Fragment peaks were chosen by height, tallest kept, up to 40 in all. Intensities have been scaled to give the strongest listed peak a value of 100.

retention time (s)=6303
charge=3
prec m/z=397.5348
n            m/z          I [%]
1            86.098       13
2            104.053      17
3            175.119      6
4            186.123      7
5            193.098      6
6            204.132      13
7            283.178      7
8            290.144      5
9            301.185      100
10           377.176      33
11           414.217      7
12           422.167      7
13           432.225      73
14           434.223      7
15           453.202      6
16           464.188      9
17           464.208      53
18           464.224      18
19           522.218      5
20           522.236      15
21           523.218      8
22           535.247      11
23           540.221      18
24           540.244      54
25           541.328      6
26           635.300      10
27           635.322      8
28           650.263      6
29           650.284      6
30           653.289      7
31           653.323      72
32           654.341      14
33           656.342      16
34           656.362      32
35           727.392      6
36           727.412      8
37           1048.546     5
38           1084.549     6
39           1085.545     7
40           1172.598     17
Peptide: (cam)-KLLEDASSDR (50%) / K(cam)LLEDASSDR (40%)
Too few site-determining ions to place the modification firmly.
Measured neutral mass: 1189.583 Da
Fragment ions under the best match:
* 86.098 = Imm-L/I
* 175.119 = y1
* 186.123 = b1
* 290.144 = y2
* 377.176 = y3
* 464.208 = y4
* 535.247 = y5
* 541.328 = b4
* 650.284 = y6
* 656.362 = b5
* 727.392 = b6

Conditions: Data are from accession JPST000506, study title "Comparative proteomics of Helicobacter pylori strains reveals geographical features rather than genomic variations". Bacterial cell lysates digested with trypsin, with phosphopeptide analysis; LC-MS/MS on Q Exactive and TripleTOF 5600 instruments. Sample conditions: organism: Helicobacter pylori. Enzymatic digestion was performed using trypsin.